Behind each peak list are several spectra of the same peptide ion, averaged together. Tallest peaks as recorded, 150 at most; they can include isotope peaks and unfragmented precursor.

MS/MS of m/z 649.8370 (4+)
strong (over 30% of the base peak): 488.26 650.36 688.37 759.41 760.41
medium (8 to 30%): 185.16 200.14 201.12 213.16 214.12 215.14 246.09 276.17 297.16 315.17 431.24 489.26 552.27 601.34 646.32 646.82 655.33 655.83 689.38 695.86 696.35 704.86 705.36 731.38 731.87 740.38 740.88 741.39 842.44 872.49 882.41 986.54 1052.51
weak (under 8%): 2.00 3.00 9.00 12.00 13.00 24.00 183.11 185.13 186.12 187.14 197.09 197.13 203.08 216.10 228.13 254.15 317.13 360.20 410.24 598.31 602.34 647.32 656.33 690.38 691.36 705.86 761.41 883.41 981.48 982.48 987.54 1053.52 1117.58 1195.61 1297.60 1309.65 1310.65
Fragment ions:
360.20 → y3 +NAR
431.24 → y4 +A
488.26 → y5 +G
601.34 → y6 +L
688.37 → y7 +S
759.41 → y8 +A
872.49 → y9 +I
986.54 → y10 +N
1117.58 → y11 +M
214.12 → b2 +VN
315.17 → b3 +T
842.44 → b7
1195.61 → b12
598.31 → b12^2
1309.65 → b13 +N
655.33 → b13^2
704.86 → b14^2 +V
740.38 → b15^2 +A
741.39 → y8-H2O
197.09 → b2-NH3
297.16 → b3-H2O
410.24 → b4-H2O
646.32 → b13-H2O^2
695.86 → b14-H2O^2
696.35 → b14-NH3^2
731.38 → b15-H2O^2
731.87 → b15-NH3^2
186.12 → a2
183.11 → internal SL-H2O
185.13 → internal IA
187.14 → internal TI-CO
197.13 → internal TI-H2O
200.14 → internal NI-CO
201.12 → internal SL
203.08 → internal AM
215.14 → internal TI
216.10 → internal NT
228.13 → internal NI
246.09 → internal MN
317.13 → internal AMN
489.26 → y5+i
602.34 → y6+i
646.82 → b13-H2O^2+i
647.32 → b13-H2O^2+2i
655.83 → b13^2+i
656.33 → b13^2+2i
689.38 → y7+i
690.38 → y7+2i
705.36 → b14^2+i
705.86 → b14^2+2i
740.88 → b15^2+i
760.41 → y8+i
761.41 → y8+2i
987.54 → y10+i
1310.65 → b13+i
Rank 1: VNTIEERPGGAANVAMNIASLGANAR
Posterior probability: 99%
Modifications: none
Molecular formula: C107H182N36O37S
Backbone bonds with an ion: 15 of 25
Stretches of unproven order: V1-N2, I4-R7, P8-A12, N24-R26

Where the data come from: Sample source (organism): Escherichia coli. How were the ions fragmented? By HCD.